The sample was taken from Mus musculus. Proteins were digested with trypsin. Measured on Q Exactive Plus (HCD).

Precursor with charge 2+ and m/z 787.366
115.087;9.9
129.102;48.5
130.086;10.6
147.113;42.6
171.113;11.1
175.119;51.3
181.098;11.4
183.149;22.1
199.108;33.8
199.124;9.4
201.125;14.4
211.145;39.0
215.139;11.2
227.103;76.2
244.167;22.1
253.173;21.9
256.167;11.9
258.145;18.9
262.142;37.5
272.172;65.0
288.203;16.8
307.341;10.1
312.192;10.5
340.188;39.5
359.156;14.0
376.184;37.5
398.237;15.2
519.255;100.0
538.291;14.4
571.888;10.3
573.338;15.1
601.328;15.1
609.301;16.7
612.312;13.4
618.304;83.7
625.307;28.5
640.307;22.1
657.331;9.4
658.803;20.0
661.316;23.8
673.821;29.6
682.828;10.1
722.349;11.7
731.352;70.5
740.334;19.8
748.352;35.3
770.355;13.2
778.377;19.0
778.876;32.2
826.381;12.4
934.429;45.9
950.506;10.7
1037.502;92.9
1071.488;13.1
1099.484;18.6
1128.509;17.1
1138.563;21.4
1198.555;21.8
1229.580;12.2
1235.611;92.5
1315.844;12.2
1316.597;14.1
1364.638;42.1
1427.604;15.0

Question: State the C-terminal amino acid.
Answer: That is lysine (K).

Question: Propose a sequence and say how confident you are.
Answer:
1. SGLSTGHWSGEVNDK (prob. 0.99)

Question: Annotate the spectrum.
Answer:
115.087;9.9 ?
129.102;48.5 y1-H2O
130.086;10.6 y1-NH3
147.113;42.6 y1
171.113;11.1 ?
175.119;51.3 ?
181.098;11.4 ?
183.149;22.1 ?
199.108;33.8 ?
199.124;9.4 ?
201.125;14.4 ?
211.145;39.0 ?
215.139;11.2 ?
227.103;76.2 ?
244.167;22.1 ?
253.173;21.9 ?
256.167;11.9 ?
258.145;18.9 b3
262.142;37.5 y2
272.172;65.0 ?
288.203;16.8 ?
307.341;10.1 ?
312.192;10.5 ?
340.188;39.5 ?
359.156;14.0 y3-NH3
376.184;37.5 y3
398.237;15.2 ?
519.255;100.0 ?
538.291;14.4 ?
571.888;10.3 ?
573.338;15.1 ?
601.328;15.1 ?
609.301;16.7 ?
612.312;13.4 a7
618.304;83.7 ?
625.307;28.5 ?
640.307;22.1 b7
657.331;9.4 ?
658.803;20.0 y12++
661.316;23.8 y6
673.821;29.6 ?
682.828;10.1 ?
722.349;11.7 ?
731.352;70.5 ?
740.334;19.8 ?
748.352;35.3 y7
770.355;13.2 ?
778.377;19.0 ?
778.876;32.2 ?
826.381;12.4 b8
934.429;45.9 y8
950.506;10.7 ?
1037.502;92.9 ?
1071.488;13.1 y9
1099.484;18.6 b11
1128.509;17.1 y10
1138.563;21.4 ?
1198.555;21.8 b12
1229.580;12.2 ?
1235.611;92.5 ?
1315.844;12.2 ?
1316.597;14.1 y12
1364.638;42.1 ?
1427.604;15.0 ?

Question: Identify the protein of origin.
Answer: Alpha-(1,6)-fucosyltransferase (Fut8, Q9WTS2), residues 270 to 284.

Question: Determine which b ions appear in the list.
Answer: b3, b7, b8, b11 and b12.